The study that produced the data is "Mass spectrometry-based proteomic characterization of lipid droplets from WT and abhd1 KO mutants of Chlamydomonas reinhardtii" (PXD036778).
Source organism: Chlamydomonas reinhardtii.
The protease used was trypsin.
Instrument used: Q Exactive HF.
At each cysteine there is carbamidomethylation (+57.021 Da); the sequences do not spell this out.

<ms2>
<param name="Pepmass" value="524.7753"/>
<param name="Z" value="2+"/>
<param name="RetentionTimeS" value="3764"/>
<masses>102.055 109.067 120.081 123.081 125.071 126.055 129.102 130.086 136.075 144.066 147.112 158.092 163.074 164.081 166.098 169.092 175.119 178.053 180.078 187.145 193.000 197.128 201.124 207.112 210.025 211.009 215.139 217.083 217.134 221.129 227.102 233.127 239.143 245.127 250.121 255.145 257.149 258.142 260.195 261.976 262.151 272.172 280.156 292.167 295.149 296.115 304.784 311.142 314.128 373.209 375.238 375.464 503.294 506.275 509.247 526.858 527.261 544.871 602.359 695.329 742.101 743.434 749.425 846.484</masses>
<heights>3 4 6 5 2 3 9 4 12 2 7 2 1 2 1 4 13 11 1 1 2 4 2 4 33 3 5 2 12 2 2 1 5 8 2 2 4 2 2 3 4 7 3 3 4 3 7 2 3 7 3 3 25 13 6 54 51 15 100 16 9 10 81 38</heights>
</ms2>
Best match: SDPFVQISR
Match confidence: confident
Modified residues: none
Chemical formula: C46H73N13O15
Calculated monoisotopic mass: 1047.5349 Da
Bond coverage: 7 of 8
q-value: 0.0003
Protein: C2 domain-containing protein (CHLRE_03g170150v5, A0A2K3DX01)
Organism: Chlamydomonas reinhardtii
Residues whose order the peaks leave open: S1-D2
Fragment ions:
y1 +R 175.119
y2 +S 262.151
y3 +I 375.238
y4 +Q 503.294
y5 +V 602.359
y6 +F 749.425
y7 +P 846.484
y1-NH3 158.092
y2-NH3 245.127
internal-IS 201.124
imm. F 120.081